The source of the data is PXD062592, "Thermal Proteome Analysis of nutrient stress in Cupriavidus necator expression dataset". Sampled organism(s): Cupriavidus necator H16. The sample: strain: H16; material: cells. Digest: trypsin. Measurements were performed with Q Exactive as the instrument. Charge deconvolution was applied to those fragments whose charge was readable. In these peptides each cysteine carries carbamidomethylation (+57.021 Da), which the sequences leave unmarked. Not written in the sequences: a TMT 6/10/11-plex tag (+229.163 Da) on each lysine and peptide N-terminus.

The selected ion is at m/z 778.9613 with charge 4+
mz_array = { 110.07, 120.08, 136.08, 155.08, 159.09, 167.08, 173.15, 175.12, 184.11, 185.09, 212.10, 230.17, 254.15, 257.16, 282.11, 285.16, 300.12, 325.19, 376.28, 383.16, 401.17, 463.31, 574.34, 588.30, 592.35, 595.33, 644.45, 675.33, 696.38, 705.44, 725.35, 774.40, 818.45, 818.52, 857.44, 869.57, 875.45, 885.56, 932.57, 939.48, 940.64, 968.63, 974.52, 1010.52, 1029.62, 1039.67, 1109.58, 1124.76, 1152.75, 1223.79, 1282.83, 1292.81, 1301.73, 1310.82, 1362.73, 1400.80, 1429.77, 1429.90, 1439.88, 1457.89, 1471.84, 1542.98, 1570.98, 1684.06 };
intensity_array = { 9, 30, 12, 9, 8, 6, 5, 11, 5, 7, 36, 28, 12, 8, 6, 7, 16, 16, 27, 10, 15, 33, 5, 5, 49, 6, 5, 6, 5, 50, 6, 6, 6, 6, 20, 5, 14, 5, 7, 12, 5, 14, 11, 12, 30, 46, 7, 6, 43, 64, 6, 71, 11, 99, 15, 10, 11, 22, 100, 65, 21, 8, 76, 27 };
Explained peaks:
376.28,y1 +K
463.31,y2 +S
592.35,y3 +E
705.44,y4 +I
818.52,y5 +I
932.57,y6 +N
1029.62,y7 +P
1429.77,y11
644.45,b2 +GK
869.57,b4 +PQ
968.63,b5 +V
1039.67,b6 +A
1152.75,b7 +L
1223.79,b8 +A
1310.82,b9 +S
1457.89,b10 +F
1570.98,b11 +I
1684.06,b12 +I
574.34,y3-H2O
1292.81,b9-H2O
1439.88,b10-H2O
940.64,a5
1124.76,a7
1282.83,a9
1429.90,a10
1542.98,a11
167.08,int(PS-H2O)
184.11,int(PN-CO)
185.09,int(PS)
212.10,int(PN)
282.11,int(PSD-H2O)
300.12,int(PSD)
325.19,int(PQV)
401.17,int(PSDT)
120.08,immonium F
230.17,cleaved tag
Potential peptides:
- GKPQVALASFIIPSDTPNIIESK - 0.99
Modifications: only the fixed ones; Elemental formula: C134[13C]12H241N30[15N]3O40; Calculated mass: 3111.8152 Da; Precursor mass error: +0.3 ppm; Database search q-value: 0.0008; Protein match: NADPH-dependent 7-cyano-7-deazaguanine reductase (queF, Q0KEJ5); Neutral mass: 3111.816 Da; Stretches of unproven order: G1-K2, P3-Q4, P13-T16